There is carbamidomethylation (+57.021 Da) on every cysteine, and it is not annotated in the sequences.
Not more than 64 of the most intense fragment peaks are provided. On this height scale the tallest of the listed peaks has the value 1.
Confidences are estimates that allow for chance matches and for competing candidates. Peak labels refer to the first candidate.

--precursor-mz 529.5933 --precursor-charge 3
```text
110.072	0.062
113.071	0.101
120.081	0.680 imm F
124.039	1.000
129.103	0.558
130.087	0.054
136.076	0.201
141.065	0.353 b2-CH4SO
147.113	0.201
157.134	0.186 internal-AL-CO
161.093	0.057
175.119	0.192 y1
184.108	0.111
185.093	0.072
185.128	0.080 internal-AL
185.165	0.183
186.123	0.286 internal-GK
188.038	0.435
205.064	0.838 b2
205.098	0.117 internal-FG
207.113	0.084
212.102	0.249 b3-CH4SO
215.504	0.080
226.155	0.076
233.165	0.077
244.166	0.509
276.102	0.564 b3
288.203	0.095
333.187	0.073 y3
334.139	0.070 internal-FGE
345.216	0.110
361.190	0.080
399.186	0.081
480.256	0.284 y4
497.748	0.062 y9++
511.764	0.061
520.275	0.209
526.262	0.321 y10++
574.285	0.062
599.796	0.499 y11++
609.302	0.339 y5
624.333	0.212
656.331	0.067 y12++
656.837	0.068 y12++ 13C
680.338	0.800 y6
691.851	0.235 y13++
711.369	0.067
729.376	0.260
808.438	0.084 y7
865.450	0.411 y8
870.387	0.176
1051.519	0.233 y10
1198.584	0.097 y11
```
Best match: GM(ox)ALFGEGKAEFTGR [99%]
Mods: oxidation on M2; Molecular formula: C69H107N19O22S; Monoisotopic mass: 1585.7559 Da; Mass error: +1.4 ppm; Measured neutral mass: 1585.758 Da; Order taken from the database: G1-M2, T13-G14

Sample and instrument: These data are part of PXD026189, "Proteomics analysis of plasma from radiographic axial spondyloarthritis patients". The sample was sourced from Homo sapiens. Experimental condition: material: depleted plasma; treatment: adalimumab; clinical group: axial spondyloarthritis, responder. Protease used: trypsin. Run on Q Exactive HF.